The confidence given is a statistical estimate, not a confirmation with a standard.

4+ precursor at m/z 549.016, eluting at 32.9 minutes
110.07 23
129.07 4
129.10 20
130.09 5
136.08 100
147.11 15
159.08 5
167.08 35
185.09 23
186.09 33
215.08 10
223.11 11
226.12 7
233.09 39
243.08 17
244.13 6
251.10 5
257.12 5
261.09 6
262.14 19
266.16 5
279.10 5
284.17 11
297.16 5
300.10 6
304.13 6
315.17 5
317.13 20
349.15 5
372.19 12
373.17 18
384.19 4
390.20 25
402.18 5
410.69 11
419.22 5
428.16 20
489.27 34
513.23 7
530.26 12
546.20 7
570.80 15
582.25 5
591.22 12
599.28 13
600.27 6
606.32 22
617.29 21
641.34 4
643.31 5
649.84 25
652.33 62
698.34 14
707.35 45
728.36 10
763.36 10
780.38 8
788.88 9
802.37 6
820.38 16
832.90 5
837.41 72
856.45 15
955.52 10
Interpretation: DKASQSYDSAGQVKDDLTHK
Certainty: 99%
Mods: none; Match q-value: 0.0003; Residues whose order the peaks leave open: D1-K2, S4-Q5, G11-Q12, D15-T18
Fragment assignments:
110.07 23 immonium H
129.07 4 int(AG)
129.10 20 y1-18
130.09 5 y1-17
136.08 100 immonium Y
147.11 15 y1
159.08 5 int(AS)
167.08 35 ?
185.09 23 ?
186.09 33 int(GQ)
215.08 10 ?
223.11 11 int(SY-28)
226.12 7 b2-18
233.09 39 ?
243.08 17 ?
244.13 6 b2
251.10 5 int(SY)
257.12 5 int(AGQ)
261.09 6 ?
262.14 19 ?
266.16 5 y2-18
279.10 5 int(YD)
284.17 11 y2
297.16 5 b3-18
300.10 6 ?
304.13 6 ?
315.17 5 b3
317.13 20 ?
349.15 5 ?
372.19 12 ?
373.17 18 ?
384.19 4 b4-18
390.20 25 ?
402.18 5 ?
410.69 11 ?
419.22 5 ?
428.16 20 ?
489.27 34 ?
513.23 7 b5-17
530.26 12 b5
546.20 7 ?
570.80 15 y10^2
582.25 5 ?
591.22 12 ?
599.28 13 b6-18
600.27 6 ?
606.32 22 y11^2
617.29 21 b6
641.34 4 ?
643.31 5 ?
649.84 25 y12^2
652.33 62 ?
698.34 14 y13-18^2
707.35 45 y13^2
728.36 10 y6
763.36 10 ?
780.38 8 ?
788.88 9 y14^2
802.37 6 ?
820.38 16 ?
832.90 5 ?
837.41 72 ?
856.45 15 y7
955.52 10 y8
Probable second peptide in the scan: EMGQYVQDK/2 at m/z 549.25, with b2 261.09, y2 262.14, y3 390.20, y4 489.27, y5 652.33, y6 780.38, y7 837.41

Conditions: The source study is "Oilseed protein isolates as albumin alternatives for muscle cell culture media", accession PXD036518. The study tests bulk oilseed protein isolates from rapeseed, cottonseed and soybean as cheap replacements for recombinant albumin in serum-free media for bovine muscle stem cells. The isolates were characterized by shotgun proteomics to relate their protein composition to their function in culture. The sample: organism: Brassica napus; material: rapeseed protein isolate; extract: alkaline extraction, acid precipitation, soluble at pH 7.2, ultrafiltration 3 kDa. Digest: trypsin. Instrument = Orbitrap Exploris 480; fragmentation = HCD.